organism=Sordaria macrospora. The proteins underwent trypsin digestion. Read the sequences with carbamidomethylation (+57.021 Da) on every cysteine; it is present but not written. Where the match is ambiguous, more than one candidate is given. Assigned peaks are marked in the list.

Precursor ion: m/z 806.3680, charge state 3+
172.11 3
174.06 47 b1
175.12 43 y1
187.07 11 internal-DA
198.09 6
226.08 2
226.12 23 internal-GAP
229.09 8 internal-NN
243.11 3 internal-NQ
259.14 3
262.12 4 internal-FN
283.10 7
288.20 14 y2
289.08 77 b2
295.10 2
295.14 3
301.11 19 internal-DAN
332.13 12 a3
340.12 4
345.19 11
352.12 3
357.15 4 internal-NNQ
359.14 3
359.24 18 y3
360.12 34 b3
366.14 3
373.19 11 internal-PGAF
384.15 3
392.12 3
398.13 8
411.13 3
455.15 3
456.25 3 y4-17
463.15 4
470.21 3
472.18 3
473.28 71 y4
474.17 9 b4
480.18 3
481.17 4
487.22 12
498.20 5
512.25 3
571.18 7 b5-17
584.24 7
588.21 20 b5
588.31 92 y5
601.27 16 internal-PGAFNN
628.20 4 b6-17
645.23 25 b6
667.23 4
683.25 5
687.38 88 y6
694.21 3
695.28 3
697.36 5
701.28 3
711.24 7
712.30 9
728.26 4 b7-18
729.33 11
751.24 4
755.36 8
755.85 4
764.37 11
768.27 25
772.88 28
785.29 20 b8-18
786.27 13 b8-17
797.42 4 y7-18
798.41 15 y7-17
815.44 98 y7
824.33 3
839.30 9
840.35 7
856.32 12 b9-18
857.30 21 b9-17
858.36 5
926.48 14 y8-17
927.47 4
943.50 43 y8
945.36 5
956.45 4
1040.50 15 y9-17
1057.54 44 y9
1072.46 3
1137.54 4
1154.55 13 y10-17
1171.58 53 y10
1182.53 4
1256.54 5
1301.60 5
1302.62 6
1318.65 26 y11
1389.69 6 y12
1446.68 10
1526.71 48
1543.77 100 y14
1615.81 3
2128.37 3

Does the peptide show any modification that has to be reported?
Reportable modification: yes; acetylation on the N-terminus.

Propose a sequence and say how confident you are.
(+42.01)-MDANNGTGAPGAFNNQQVDNAIR (very strong, 99%)